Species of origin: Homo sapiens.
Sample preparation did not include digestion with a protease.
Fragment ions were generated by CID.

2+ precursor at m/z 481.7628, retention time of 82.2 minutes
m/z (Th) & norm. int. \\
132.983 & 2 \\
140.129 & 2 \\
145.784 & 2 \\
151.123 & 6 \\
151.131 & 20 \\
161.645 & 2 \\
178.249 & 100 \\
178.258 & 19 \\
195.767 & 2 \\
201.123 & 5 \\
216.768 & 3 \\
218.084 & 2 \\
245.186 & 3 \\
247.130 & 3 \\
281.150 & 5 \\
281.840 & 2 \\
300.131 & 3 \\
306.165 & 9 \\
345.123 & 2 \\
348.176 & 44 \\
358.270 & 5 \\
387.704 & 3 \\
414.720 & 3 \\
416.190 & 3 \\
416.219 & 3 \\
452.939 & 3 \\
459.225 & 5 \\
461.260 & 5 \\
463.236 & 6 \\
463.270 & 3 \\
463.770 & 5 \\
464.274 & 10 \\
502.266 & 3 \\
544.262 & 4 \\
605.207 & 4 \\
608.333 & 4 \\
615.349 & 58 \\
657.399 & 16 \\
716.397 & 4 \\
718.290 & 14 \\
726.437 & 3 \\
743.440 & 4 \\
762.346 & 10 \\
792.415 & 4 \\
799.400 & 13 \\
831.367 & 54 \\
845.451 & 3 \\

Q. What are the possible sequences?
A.
- GLPSFLTEV: 99%

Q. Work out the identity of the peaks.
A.
* 247.130 = y2+ +EV
* 348.176 = y3+ +T
* 461.260 = y4+ +L
* 608.333 = y5+ +F
* 792.415 = y7+ +PS
* 502.266 = b5+
* 615.349 = b6+ +L
* 716.397 = b7+ +T